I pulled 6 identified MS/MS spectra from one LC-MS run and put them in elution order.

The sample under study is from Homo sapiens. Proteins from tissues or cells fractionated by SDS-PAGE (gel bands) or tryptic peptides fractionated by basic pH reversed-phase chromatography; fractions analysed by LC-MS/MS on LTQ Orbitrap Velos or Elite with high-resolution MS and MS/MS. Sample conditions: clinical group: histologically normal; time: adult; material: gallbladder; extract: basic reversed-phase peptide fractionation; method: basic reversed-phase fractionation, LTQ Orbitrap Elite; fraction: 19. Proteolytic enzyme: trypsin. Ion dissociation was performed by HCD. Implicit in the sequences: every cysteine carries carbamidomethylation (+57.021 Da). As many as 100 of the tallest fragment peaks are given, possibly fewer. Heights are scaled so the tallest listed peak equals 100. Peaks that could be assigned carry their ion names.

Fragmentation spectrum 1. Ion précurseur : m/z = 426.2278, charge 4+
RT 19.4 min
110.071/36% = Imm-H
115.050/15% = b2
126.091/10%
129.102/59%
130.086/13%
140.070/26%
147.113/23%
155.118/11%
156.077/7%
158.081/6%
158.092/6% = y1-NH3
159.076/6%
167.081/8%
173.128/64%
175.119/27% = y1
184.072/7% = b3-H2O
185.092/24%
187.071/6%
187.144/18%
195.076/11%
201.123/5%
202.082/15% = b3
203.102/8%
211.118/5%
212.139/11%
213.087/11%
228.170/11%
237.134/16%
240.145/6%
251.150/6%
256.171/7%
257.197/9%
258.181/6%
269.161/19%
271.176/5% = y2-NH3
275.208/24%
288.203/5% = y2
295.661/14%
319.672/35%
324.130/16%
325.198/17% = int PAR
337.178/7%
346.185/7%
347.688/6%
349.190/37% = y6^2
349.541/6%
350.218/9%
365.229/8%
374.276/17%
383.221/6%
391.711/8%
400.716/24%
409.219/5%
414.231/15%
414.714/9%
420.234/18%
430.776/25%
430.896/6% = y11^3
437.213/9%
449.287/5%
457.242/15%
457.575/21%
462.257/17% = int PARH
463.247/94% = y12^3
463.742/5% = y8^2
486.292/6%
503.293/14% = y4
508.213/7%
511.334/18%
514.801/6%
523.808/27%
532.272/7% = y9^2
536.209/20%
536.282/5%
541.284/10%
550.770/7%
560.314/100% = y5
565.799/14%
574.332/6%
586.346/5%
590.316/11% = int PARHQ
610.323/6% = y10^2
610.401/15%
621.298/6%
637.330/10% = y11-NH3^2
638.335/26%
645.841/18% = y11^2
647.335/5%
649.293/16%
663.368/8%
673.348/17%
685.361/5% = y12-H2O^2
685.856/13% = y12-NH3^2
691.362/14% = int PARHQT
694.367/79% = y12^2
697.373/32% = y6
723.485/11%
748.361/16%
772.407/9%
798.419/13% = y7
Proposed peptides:
#1 GGSLPARHQTHGSQLR - almost certain, 99%
Share of listed intensity explained: 38%
Measured neutral mass: 1700.882 Da
Residues the ladder does not order: S13-Q14

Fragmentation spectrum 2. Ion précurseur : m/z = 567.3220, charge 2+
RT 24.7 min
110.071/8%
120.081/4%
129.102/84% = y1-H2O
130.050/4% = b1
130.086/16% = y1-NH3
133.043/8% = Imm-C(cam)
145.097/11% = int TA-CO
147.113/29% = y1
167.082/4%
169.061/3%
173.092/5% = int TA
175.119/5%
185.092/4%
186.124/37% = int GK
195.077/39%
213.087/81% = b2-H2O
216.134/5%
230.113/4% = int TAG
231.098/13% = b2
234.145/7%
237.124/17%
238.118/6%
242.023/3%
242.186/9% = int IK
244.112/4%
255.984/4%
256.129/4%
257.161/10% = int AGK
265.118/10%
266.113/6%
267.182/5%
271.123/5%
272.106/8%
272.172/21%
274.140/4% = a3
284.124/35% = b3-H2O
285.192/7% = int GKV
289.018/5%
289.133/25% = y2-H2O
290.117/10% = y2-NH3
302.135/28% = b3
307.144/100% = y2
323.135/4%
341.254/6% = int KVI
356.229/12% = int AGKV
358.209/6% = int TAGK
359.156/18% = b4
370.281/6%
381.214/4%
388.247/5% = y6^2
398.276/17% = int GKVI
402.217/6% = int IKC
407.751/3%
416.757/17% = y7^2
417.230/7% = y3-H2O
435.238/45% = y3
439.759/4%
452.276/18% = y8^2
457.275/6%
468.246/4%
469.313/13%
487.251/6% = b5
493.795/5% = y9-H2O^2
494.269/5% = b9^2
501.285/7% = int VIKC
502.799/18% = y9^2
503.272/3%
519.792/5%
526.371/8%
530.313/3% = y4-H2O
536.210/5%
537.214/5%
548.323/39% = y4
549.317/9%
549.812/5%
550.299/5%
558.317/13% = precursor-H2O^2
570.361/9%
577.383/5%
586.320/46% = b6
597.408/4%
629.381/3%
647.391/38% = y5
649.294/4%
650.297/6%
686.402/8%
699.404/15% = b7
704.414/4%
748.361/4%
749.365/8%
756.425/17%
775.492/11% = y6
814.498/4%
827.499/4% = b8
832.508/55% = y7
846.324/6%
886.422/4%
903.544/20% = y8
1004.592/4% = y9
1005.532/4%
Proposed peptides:
#1 [Acetyl]-STAGKVIKCK - almost certain, 99%
Share of listed intensity explained: 73%
Measured neutral mass: 1132.629 Da
Residues the ladder does not order: none

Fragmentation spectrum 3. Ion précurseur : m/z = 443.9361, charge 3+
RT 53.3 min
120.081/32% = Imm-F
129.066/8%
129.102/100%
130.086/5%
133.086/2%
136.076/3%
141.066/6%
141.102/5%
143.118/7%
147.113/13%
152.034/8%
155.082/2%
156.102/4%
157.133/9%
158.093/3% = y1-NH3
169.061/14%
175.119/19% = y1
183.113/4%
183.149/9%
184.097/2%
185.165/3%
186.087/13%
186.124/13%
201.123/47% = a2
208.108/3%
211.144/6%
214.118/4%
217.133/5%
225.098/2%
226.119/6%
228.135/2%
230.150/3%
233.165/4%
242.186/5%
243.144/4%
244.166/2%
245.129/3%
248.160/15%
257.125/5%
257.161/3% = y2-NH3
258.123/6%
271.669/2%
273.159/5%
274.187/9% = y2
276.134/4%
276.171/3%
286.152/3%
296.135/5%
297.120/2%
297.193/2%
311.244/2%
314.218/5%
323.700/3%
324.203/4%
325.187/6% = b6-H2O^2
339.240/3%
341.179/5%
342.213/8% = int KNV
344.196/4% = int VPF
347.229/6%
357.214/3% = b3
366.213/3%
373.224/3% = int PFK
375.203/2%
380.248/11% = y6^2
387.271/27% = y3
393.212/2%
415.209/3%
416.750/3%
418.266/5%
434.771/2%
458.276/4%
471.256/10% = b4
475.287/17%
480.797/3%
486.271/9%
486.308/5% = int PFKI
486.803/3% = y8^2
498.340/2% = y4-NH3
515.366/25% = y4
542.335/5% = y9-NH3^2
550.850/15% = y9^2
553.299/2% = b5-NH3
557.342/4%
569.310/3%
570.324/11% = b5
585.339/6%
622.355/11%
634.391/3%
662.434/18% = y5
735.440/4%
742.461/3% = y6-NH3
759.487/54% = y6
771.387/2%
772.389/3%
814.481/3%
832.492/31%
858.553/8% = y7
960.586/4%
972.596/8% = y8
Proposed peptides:
#1 DIKNVPFKIVR at M+1 - highly likely, 90%
Share of listed intensity explained: 41%
Measured neutral mass: 1328.786 Da (M+1 peak)
Residues the ladder does not order: D1-I2

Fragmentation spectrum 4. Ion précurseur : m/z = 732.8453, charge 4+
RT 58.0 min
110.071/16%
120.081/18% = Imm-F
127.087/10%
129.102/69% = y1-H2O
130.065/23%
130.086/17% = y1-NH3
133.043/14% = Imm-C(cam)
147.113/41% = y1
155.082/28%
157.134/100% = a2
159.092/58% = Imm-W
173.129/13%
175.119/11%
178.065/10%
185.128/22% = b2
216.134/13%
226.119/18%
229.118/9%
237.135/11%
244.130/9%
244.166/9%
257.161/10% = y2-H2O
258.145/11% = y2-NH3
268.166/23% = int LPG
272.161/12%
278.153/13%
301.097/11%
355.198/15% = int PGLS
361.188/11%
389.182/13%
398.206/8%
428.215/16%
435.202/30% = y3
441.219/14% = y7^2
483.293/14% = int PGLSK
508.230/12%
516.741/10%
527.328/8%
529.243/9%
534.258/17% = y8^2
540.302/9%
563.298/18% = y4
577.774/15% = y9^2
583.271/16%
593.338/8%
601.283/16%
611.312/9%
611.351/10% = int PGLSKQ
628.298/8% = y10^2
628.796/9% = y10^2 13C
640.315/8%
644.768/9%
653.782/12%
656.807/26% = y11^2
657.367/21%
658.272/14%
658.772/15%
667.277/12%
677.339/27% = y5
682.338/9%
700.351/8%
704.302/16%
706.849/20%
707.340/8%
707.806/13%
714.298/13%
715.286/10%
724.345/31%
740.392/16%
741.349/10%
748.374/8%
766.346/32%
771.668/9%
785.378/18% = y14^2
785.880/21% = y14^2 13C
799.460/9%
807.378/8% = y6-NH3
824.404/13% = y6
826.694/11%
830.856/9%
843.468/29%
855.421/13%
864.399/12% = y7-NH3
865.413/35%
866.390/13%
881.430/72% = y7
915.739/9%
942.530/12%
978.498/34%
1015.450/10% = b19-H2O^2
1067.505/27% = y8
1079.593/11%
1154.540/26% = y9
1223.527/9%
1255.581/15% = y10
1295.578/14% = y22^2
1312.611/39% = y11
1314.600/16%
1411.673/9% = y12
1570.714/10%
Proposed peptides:
#1 ALPGLSKQEDCCGTVGTSWGFNKCQK - almost certain, 99%
Share of listed intensity explained: 50%
Measured neutral mass: 2927.352 Da
Residues the ladder does not order: A1-L2, P3-G4, L5-C12, G13-T14, C24-Q25

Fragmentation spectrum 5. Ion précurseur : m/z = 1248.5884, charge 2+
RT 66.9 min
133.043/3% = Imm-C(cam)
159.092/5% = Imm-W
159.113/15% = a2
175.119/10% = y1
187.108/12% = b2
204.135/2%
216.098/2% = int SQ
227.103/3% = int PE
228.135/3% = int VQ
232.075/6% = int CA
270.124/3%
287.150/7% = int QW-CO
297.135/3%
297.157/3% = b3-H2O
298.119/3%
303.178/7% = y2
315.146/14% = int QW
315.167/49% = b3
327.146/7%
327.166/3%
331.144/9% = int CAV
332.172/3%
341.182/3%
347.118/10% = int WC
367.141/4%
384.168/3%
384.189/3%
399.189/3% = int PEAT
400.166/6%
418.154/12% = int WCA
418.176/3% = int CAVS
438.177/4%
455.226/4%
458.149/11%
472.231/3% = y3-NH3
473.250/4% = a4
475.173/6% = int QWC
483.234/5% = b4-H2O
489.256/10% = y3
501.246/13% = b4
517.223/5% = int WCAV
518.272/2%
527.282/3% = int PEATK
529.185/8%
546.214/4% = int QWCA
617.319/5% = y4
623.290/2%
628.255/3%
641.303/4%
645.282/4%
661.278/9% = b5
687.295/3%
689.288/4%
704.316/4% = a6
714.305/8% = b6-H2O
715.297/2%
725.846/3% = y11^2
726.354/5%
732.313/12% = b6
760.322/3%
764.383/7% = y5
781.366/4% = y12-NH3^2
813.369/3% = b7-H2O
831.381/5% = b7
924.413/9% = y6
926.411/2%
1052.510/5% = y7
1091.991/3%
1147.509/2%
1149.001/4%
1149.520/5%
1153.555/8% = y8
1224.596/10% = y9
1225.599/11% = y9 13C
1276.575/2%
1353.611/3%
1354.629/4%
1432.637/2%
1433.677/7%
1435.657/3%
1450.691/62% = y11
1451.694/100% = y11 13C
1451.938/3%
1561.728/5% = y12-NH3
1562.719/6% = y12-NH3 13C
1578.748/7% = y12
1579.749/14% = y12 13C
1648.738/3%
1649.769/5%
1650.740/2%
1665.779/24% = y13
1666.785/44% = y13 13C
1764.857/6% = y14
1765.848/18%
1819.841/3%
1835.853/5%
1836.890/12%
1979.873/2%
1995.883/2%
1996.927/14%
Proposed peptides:
#1 SVQWCAVSQPEATKCFQWQR - almost certain, 99%
Share of listed intensity explained: 74%
Measured neutral mass: 2495.162 Da
Residues the ladder does not order: S1-V2, P10-E11

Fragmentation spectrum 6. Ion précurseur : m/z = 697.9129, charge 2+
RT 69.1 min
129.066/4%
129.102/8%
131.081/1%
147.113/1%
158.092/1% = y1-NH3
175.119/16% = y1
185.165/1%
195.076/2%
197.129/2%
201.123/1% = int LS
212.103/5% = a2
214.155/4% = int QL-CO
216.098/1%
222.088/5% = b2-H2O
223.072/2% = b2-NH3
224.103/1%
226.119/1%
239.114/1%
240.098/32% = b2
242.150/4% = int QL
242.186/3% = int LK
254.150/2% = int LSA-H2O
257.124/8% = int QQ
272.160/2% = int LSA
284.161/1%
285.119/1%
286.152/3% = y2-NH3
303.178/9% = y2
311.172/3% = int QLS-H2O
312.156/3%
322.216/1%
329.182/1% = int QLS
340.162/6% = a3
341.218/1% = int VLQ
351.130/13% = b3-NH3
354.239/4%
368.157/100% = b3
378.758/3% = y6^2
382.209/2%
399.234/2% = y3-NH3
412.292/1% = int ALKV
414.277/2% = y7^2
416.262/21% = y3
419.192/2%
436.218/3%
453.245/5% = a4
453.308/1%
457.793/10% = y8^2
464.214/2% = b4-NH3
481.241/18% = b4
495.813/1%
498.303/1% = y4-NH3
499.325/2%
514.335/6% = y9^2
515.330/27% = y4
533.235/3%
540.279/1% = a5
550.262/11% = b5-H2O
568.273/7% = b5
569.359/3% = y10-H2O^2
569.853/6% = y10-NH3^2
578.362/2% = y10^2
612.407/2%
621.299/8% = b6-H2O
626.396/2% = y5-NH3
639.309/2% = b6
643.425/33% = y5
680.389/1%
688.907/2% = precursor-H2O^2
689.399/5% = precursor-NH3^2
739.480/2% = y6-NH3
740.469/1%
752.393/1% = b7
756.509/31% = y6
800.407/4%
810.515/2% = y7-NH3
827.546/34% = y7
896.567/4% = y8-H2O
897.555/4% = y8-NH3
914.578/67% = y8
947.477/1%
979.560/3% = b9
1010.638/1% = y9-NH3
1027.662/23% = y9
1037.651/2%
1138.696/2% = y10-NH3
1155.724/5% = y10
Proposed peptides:
#1 [Gln->pyro-Glu]-QQQLSALKVLQR - almost certain, 99%
Share of listed intensity explained: 91%
Measured neutral mass: 1393.811 Da
Residues the ladder does not order: Q1-Q2